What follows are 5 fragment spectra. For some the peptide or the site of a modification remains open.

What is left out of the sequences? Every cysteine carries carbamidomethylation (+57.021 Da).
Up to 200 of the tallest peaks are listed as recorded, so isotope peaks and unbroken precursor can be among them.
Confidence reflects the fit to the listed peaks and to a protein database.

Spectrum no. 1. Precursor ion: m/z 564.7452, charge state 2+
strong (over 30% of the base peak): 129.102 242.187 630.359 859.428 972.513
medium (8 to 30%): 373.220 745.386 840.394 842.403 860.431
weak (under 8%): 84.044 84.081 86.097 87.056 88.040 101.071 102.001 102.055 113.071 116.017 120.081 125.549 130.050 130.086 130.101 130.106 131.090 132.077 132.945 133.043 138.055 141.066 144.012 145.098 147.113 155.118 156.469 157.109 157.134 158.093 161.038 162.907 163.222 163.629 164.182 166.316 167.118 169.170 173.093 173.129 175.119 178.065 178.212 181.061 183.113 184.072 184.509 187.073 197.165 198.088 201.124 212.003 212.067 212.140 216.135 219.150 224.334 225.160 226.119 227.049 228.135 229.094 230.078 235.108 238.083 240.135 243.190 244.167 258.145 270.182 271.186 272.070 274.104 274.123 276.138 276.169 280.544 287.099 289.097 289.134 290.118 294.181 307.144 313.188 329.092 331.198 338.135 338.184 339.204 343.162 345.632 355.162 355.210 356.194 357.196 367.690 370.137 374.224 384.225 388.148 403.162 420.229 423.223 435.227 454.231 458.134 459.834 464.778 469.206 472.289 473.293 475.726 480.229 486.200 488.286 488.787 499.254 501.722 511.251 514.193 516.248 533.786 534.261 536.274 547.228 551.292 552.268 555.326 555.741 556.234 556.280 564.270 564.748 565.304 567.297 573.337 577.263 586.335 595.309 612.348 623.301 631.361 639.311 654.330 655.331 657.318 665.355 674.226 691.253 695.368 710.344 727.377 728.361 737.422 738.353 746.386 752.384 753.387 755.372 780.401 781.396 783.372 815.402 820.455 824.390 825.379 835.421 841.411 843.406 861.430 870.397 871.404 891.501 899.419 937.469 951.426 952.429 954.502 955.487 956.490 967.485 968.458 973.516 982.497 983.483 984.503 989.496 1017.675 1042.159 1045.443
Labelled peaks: no assignments
Peptide candidates: unidentified

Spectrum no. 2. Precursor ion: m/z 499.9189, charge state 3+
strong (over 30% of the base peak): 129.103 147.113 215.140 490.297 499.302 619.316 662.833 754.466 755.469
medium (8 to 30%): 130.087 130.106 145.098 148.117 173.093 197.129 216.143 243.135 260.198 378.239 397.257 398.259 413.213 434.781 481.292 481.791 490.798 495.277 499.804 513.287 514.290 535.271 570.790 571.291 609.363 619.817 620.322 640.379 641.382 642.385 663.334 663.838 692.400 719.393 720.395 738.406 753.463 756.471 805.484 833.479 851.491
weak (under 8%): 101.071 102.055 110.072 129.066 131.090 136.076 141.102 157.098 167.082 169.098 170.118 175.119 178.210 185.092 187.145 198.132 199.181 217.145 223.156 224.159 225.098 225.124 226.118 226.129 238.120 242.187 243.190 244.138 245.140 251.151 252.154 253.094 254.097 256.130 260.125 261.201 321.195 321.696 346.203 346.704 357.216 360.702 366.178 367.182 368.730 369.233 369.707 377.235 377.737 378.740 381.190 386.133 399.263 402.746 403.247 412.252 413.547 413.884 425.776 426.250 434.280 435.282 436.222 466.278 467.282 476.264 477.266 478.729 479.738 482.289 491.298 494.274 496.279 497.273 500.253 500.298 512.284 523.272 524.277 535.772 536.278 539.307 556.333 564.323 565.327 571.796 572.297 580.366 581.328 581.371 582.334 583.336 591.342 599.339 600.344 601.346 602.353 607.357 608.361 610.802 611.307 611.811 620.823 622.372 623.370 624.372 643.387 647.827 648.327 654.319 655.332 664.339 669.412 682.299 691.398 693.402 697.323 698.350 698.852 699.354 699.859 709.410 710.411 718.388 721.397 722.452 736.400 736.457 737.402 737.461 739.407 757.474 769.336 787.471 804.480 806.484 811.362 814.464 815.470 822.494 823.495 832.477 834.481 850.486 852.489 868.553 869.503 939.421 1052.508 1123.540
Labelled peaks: {"102.055": "a1", "129.103": "y1-H2O", "130.087": "y1-NH3", "130.106": "y1-H2O M+1", "131.090": "y1-NH3 M+1", "147.113": "y1", "148.117": "y1 M+1", "215.140": "a2", "225.124": "b2-H2O", "226.129": "b2-H2O M+1", "242.187": "y2-H2O", "243.135": "b2", "244.138": "b2 M+1", "245.140": "b2 M+2", "260.198": "y2", "369.233": "b7-H3PO4^2", "426.250": "b8-H3PO4^2", "467.282": "precursor-H3PO4^3", "494.274": "y9-H3PO4^2", "570.790": "b11-H3PO4^2", "571.291": "b11-H3PO4^2 M+1", "571.796": "b11-H3PO4^2 M+2", "572.297": "b11-H3PO4^2 M+3", "610.802": "b11-H2O^2", "611.307": "b11-H2O^2 M+1", "611.811": "b11-H2O^2 M+2", "619.316": "y11-H2O^2", "619.817": "y11-H2O^2 M+1", "620.322": "y11-H2O^2 M+2", "620.823": "y11-H2O^2 M+3", "737.461": "b7-H3PO4", "851.491": "b8-H3PO4", "852.489": "b8-H3PO4 M+1"}
Peptide candidates:
1. [Acetyl]-SIIGLKT[Phospho]NSN[Deamidated]SIK | 45%
2. [Acetyl]-SIIGLKTNS[Phospho]N[Deamidated]SIK | 35%
3. [Acetyl]-SIIGLKTNSN[Deamidated]S[Phospho]IK | 10%

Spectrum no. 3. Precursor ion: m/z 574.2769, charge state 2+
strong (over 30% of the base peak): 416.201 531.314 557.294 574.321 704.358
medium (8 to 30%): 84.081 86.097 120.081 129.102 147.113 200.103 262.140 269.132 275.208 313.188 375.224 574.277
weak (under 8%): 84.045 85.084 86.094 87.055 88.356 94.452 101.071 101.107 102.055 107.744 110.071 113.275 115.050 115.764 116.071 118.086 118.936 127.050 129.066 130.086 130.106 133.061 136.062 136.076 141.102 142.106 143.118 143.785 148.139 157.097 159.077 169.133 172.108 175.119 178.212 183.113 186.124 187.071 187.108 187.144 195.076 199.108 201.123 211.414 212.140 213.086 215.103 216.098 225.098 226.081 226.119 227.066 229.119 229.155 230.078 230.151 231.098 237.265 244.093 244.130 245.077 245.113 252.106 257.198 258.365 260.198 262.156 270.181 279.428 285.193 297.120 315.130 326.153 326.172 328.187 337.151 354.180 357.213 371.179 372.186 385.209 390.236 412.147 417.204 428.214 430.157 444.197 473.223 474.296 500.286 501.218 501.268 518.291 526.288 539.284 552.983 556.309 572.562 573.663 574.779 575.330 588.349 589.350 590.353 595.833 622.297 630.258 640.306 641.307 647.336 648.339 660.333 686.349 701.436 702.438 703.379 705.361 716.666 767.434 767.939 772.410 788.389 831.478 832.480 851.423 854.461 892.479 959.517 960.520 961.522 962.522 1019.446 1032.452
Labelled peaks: {"84.081": "imm K-NH3", "85.084": "imm K-NH3 M+1", "86.097": "imm L/I", "87.055": "imm N", "101.107": "a1", "129.102": "y1-H2O", "130.086": "y1-NH3", "130.106": "y1-H2O M+1", "136.076": "imm Y", "147.113": "y1", "200.103": "b4-H2O^2", "226.119": "b2-NH3", "244.130": "y2-H2O", "245.113": "y2-NH3", "262.140": "y2", "357.213": "y3-H2O", "375.224": "y3", "444.197": "y7-H2O^2", "501.218": "b8^2", "574.277": "precursor^2", "574.779": "precursor^2 M+1", "1019.446": "y8"}
Peptide candidates:
1. KNSSY[Phospho]LIDK | 60%
2. KNS[Phospho]SYLIDK | 20%
3. KNSS[Phospho]YLIDK | 20%

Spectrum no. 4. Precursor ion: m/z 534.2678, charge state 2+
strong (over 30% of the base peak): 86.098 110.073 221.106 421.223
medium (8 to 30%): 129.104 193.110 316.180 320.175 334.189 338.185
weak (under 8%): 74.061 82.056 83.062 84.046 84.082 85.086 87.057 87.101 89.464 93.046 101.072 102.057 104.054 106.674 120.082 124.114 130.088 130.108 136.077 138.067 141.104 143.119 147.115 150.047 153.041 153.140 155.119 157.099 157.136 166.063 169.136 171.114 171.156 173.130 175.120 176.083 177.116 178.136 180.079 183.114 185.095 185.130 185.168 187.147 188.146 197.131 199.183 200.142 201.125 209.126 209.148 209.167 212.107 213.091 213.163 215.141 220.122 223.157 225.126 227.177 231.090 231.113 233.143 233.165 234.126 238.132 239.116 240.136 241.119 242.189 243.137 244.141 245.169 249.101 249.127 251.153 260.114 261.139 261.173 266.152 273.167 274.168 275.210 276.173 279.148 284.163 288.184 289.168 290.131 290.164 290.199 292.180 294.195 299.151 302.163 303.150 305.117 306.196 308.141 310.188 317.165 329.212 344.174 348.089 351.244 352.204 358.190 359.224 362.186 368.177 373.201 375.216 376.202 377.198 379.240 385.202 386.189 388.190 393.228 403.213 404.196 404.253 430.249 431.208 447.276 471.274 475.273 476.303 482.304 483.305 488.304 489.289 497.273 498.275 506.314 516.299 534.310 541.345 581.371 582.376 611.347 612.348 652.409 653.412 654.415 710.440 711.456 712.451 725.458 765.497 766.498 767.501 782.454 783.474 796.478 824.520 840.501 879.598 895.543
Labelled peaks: no assignments
Peptide candidates: unidentified

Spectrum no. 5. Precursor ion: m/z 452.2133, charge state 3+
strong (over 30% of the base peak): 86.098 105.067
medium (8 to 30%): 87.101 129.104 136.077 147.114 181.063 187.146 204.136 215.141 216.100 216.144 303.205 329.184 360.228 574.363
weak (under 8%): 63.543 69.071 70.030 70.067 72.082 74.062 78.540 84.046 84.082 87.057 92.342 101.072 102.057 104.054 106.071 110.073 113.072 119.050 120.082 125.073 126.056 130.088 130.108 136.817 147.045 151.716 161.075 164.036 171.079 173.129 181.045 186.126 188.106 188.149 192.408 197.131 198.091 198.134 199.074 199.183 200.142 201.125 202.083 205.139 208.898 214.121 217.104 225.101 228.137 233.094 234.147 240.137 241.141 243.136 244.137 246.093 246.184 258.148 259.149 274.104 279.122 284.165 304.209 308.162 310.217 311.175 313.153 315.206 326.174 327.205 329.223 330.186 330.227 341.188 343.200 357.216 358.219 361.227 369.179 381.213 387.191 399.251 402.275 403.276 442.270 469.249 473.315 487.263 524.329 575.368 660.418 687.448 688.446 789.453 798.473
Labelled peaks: no assignments
Peptide candidates: unassigned

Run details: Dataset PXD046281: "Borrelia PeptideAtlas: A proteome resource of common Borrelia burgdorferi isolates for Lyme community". The sample originates from Borreliella burgdorferi. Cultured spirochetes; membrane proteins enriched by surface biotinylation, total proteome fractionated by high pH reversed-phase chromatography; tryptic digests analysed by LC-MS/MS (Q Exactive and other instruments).